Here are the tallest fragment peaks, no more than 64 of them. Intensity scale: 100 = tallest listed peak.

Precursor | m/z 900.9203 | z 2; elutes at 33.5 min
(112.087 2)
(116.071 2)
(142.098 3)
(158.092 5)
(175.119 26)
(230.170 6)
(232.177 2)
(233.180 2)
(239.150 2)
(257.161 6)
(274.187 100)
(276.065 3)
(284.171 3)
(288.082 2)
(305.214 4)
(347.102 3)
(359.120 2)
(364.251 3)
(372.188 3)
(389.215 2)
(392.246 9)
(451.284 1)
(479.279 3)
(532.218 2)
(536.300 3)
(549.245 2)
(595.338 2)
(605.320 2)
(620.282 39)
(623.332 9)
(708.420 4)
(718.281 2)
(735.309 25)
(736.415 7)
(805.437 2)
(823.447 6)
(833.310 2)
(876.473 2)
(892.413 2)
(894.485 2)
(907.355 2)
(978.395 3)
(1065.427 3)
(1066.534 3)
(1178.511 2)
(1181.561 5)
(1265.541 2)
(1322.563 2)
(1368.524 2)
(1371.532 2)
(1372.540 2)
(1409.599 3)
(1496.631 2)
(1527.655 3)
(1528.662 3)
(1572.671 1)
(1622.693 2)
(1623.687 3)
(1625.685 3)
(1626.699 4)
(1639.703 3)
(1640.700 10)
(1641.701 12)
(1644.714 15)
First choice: (tmtpro)-SSGSLSAGDDAC(cam)DVR, high
Elemental formula: C64[13C]7H118N20[15N]2O30S | Theoretical neutral mass: 1799.8280 Da | Mass error: -1.1 ppm | Share of listed intensity explained: 80% | Bonds covered: 13 of 14 | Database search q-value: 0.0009 | Species: Homo sapiens | Observed mass: 1799.826 Da | Specificity: one end was not made by the enzyme | Residues whose order the peaks leave open: G8-D9
Peak identities: 274.19 y2 | 620.28 y5 | 175.12 y1 | 735.31 y6 | 392.25 b1 | 623.33 b4 | 736.42 b5 | 257.16 y2-NH3 | 823.45 b6 | 1181.56 b10 | 158.09 y1-NH3 | 305.21 whole tag | 708.42 a5 | 347.10 int(DAC(cam)) | 479.28 b2 | 978.40 y9 | 1065.43 y10 | 536.30 b3 | 276.07 int(C(cam)D) | 1066.53 b9 | 1528.66 b13 13C | 1409.60 y14 | 364.25 a1 | 1527.66 b13 | 372.19 y3-NH3 | 907.36 y8 | 894.49 b7 | 112.09 R-NH3 immonium | 595.34 a4 | 389.22 y3 | 1322.56 y13 | 532.22 y4-NH3 | 1178.51 y11 | 605.32 b4-H2O | 549.25 y4 | 718.28 y6-NH3 | 359.12 int(AGDD) | 892.41 parent-NH3 2+ | 1265.54 y12 | 833.31 y7-NH3 | 805.44 b6-H2O | 876.47 b7-H2O | 288.08 int(GDD) | 451.28 a2

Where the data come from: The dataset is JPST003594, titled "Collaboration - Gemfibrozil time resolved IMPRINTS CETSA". The sample is from Homo sapiens. The sample: strain: PC3; fraction: 18. The protein sample was treated with trypsin for digestion. Measured on Q Exactive (HCD).